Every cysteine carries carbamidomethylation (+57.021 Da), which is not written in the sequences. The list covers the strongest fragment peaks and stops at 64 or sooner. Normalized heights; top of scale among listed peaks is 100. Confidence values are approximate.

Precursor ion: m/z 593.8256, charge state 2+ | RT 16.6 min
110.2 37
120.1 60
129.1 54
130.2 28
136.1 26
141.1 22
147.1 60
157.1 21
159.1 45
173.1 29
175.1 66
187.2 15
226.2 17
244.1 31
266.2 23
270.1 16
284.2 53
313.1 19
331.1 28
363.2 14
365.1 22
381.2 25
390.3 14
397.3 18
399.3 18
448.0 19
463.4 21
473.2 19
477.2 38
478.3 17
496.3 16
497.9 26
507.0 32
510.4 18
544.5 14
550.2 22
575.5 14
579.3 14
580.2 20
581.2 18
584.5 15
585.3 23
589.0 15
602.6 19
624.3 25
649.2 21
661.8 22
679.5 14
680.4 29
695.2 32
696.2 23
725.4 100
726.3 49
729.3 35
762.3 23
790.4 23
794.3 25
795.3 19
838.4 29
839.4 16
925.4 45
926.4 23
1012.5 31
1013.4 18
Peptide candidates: {"SSSSITNLLHK": 0.99}
Modified residues: none
Elemental formula: C50H87N15O18
Monoisotopic mass: 1185.6354 Da
Share of listed intensity explained: 49%
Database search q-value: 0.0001
Source protein: non-specific serine/threonine protein kinase (msn, Q9W002)
Protein positions: 1092-1102
Order taken from the database: H10-K11
Fragment annotation: 110.2 H immonium | 129.1 y1-H2O | 147.1 y1 or a2 | 157.1 b2-H2O | 175.1 b2 | 244.1 b3-H2O | 266.2 y2-H2O | 284.2 y2 | 331.1 b4-H2O | 363.2 y6(2+) | 397.3 y3 | 463.4 y8(2+) | 507.0 y9(2+) | 510.4 y4 | 550.2 y10(2+) | 624.3 y5 | 725.4 y6 | 726.3 y6 13C | 790.4 b8 | 838.4 y7 | 839.4 y7 13C | 925.4 y8 | 926.4 y8 13C | 1012.5 y9 | 1013.4 y9 13C

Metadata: Species in the dataset: Drosophila melanogaster and Homo sapiens. Sample details: strain: S2. The protease used was trypsin. Spectra were acquired on Orbitrap Fusion. Fragments were measured at unit resolution, so match them within 0.5 m/z.